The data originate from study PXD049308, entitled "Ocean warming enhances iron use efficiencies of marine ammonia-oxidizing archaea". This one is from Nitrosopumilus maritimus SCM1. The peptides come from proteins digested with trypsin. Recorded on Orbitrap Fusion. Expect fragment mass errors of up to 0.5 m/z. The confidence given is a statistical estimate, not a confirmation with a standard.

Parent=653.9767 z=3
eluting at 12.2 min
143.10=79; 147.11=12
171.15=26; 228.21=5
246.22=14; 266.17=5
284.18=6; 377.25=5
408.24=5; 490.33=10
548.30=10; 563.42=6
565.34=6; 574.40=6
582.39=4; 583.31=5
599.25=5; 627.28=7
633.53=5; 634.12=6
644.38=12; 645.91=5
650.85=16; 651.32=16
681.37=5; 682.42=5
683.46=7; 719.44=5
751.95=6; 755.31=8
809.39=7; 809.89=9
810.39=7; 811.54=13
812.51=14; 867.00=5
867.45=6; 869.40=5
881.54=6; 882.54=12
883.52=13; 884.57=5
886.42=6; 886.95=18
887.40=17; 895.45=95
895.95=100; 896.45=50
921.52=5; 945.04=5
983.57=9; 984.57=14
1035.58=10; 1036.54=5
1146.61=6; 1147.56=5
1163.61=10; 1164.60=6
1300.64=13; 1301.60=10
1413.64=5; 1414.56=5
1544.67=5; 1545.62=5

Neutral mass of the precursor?
Using (m/z − 1.00728) × 3, the mass is 1958.908 Da.

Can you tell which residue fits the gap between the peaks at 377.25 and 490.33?
The peaks are 113.08 apart, matching leucine or isoleucine (L/I) with residue mass 113.08.

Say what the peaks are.
147.11 [y1], 246.22 [y2], 377.25 [y3], 490.33 [y4], 719.44 [y6], 921.52 [y8], 1035.58 [y9], 1163.61 [y10], 582.39 [y10²⁺], 1300.64 [y11], 650.85 [y11²⁺], 751.95 [y13²⁺], 809.39 [y14²⁺], 867.00 [y15²⁺], 895.45 [y16²⁺], 945.04 [y17²⁺], 171.15 [b2], 1146.61 [y10-NH3], 886.42 [y16-H2O²⁺], 143.10 [a2], 1036.54 [y9 iso1], 1147.56 [y10-NH3 iso1], 1164.60 [y10 iso1], 1301.60 [y11 iso1]

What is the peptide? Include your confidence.
AVGDDTTHQNTTNDLMVK
Conf.: 99%

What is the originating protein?
uroporphyrinogen-III C-methyltransferase (Nmar_0492, A9A1A2), residues 58 to 75.

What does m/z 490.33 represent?
m/z 490.33 is y4: the last 4 residues (LMVK), charge 1+.

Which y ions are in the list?
y1, y2, y3, y4, y6, y8, y9, y10, y11, y13, y14, y15, y16 and y17.

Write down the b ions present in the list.
b2.